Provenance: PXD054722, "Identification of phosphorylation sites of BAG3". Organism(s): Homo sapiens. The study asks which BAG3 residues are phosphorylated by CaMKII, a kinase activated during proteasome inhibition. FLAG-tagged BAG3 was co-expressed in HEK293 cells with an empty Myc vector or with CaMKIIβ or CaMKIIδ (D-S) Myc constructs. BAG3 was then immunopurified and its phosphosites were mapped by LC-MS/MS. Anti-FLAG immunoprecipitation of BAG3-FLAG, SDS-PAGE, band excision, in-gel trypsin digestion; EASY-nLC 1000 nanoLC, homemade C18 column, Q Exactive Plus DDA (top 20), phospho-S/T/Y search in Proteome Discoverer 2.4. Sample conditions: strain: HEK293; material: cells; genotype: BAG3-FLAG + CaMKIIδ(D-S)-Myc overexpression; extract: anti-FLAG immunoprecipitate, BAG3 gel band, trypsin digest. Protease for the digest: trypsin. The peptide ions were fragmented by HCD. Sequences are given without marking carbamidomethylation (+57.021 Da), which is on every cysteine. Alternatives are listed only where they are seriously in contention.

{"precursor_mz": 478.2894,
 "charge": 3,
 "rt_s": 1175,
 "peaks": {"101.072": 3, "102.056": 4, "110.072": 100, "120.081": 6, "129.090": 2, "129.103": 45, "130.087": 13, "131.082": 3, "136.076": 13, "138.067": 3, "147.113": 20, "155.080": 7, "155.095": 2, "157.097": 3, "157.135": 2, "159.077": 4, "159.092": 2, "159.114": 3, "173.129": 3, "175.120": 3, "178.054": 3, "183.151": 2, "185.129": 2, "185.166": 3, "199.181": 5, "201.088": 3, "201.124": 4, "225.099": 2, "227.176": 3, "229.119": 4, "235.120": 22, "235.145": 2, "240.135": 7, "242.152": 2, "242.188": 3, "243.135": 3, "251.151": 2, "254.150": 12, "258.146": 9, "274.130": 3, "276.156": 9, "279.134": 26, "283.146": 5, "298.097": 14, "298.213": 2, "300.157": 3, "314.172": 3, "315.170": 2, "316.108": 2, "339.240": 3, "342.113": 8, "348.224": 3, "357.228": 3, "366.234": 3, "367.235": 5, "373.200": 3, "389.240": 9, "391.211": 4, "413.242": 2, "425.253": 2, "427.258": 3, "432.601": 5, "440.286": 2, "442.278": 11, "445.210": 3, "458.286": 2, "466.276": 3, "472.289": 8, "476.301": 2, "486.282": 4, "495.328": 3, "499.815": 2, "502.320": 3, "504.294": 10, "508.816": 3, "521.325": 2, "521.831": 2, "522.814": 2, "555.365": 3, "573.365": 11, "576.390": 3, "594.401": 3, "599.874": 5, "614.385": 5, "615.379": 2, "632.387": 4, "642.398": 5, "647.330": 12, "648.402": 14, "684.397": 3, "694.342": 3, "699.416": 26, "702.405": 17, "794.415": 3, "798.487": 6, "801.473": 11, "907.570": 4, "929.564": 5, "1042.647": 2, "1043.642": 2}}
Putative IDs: {"HPGVLKVEAILEK": "almost certain"}
Mods: none
Molecular formula: C66H113N17O18
Calculated mass: 1431.8449 Da
Bonds covered: 11 of 12
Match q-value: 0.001
Species: Homo sapiens
Order not shown by the fragments: G3-V4
Annotation: 147.113 [y1]; 276.156 [y2]; 389.240 [y3]; 502.320 [y4]; 573.365 [y5]; 702.405 [y6]; 801.473 [y7]; 929.564 [y8]; 1042.647 [y9]; 521.831 [y9(2+)]; 599.874 [y11(2+)]; 648.402 [y12(2+)]; 432.601 [y12(3+)]; 235.120 [b2]; 391.211 [b4]; 504.294 [b5]; 632.387 [b6]; 366.234 [b7(2+)]; 466.276 [b9(2+)]; 522.814 [b10(2+)]; 129.103 [y1-H2O]; 130.087 [y1-NH3]; 258.146 [y2-H2O]; 684.397 [y6-H2O]; 274.130 [b3-H2O]; 373.200 [b4-H2O]; 486.282 [b5-H2O]; 614.385 [b6-H2O]; 357.228 [b7-H2O(2+)]; 476.301 [a5]; 472.289 [prec-H2O(3+)]; 155.080 [int PG]; 157.097 [int GV]; 157.135 [int AI-CO]; 185.129 [int AI]; 199.181 [int IL-CO]; 201.088 [int EA]; 201.124 [int VE-CO]; 227.176 [int IL]; 229.119 [int VE]; 242.188 [int LK]; 243.135 [int LE]; 254.150 [int PGV]; 298.213 [int AIL]; 300.157 [int VEA]; 314.172 [int EAI]; 367.235 [int PGVL]; 413.242 [int VEAI]; 427.258 [int EAIL]; 495.328 [int PGVLK]; 594.401 [int PGVLKV]; 102.056 [Imm-E]; 110.072 [Imm-H]; 1043.642 [y9+i]